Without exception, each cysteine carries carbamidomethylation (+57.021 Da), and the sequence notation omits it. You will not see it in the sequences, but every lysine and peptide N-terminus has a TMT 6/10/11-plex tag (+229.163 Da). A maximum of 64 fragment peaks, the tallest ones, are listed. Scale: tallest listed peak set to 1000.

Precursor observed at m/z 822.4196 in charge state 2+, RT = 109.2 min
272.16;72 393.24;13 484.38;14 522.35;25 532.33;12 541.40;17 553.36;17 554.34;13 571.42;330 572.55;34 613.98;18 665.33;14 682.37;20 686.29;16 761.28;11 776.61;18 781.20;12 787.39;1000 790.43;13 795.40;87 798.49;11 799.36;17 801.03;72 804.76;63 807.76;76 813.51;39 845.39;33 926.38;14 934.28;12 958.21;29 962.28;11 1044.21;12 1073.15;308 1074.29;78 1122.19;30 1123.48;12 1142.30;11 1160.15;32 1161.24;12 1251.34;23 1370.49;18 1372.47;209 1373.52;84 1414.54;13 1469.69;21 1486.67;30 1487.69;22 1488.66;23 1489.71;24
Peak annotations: [(522.35, "b2"), (571.42, "y5"), (572.55, "y5 M+1"), (682.37, "b3"), (813.51, "p-H2O++"), (845.39, "b4"), (958.21, "b5"), (1073.15, "b6"), (1074.29, "b6 M+1"), (1160.15, "b7"), (1161.24, "b7 M+1"), (1251.34, "y10"), (1370.49, "b9"), (1469.69, "b10")]
Match: YECYLDSPLVR [99%]
Intensity explained: 32%
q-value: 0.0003
Species: Homo sapiens
Observed mass: 1642.825 Da
Order not shown by the fragments: P8-L9

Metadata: The sample was obtained from Homo sapiens. Recorded for this sample: run type: fraction series; material: hiPSC-derived pancreatic endocrine cells and adult pancreatic islets (mixed in TMT pool); extract: basic pH reversed-phase peptide fraction. The peptides come from proteins digested with trypsin. Which instrument and fragmentation? Orbitrap Fusion and CID. MS2 resolution: low (0.5 m/z tolerance).